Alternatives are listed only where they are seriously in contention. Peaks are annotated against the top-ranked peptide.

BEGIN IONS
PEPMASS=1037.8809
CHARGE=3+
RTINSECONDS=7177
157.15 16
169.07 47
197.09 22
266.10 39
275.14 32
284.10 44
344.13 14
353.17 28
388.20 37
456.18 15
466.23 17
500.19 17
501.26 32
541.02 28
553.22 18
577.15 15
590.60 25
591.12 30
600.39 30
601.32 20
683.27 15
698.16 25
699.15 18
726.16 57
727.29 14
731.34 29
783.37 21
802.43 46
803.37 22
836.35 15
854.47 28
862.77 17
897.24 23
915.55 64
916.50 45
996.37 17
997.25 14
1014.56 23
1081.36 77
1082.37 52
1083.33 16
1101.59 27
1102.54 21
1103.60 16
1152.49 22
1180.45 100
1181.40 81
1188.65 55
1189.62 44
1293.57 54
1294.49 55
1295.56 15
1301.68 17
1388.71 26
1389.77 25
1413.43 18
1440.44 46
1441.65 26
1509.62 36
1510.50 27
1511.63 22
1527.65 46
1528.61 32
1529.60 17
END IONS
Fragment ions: 275.14 y3 +GAK | 388.20 y4 +L | 501.26 y5 +L | 600.39 y6 +V | 731.34 y7 +M | 802.43 y8 +A | 915.55 y9 +L | 1014.56 y10 +V | 1101.59 y11 +S | 1188.65 y12 +S | 1301.68 y13 +L | 1388.71 y14 +S | 836.35 y17++ +SPV | 726.16 b6 | 1081.36 b10 | 1180.45 b11 +V | 591.12 b11++ | 1293.57 b12 +I | 1527.65 b14 +FS | 862.77 b16++ +PV | 1509.62 b14-H2O | 157.15 a2 | 1152.49 a11 | 456.18 b4-H2O or b8++ | 727.29 b6 isotope | 803.37 y8 isotope | 916.50 y9 isotope | 1082.37 b10 isotope | 1102.54 y11 isotope | 1181.40 b11 isotope | 1189.62 y12 isotope | 1294.49 b12 isotope | 1389.77 y14 isotope | 1510.50 b14-H2O isotope | 1528.61 b14 isotope
Proposed peptide: ALC(cam)EDHPSGNVIFSPVSLSSVLAMVLLGAK
Chance of being right: 0.99
Chemical formula: C138H227N35O42S2 | Precursor mass error: +2.1 ppm | Intensity explained: 66% | Precursor neutral mass: 3110.621 Da

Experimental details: Proteolytic enzyme: trypsin. Fragmented by HCD. Fragment masses are of low resolution, good to about 0.5 m/z.